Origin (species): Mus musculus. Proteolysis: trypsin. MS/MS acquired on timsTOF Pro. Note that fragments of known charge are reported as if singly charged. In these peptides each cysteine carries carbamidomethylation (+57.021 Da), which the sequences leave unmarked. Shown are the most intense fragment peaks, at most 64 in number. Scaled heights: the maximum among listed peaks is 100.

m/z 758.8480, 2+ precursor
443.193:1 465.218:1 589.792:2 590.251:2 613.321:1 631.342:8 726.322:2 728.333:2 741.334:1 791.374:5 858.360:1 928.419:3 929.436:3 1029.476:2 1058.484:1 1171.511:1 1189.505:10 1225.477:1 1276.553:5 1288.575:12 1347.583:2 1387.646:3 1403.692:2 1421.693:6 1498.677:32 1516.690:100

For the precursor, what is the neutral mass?
That works out to 1515.681 Da: (m/z − 1.00728) × 2.

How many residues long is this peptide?
Residue count: 14.

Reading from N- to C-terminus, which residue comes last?
Lysine, i.e. K.

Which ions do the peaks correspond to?
613.321 is y7-H2O+, 631.342 is y7+, 726.322 is b6+, 791.374 is y8+, 928.419 is y9+, 1029.476 is y10+, 1189.505 is y11+, 1288.575 is y12+, 1387.646 is y13+, 1516.690 is parent+

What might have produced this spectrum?
- EVVCTHCPTGTAGK	secure

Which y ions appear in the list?
y7, y8, y9, y10, y11, y12 and y13.

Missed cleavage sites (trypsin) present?
The peptide contains none.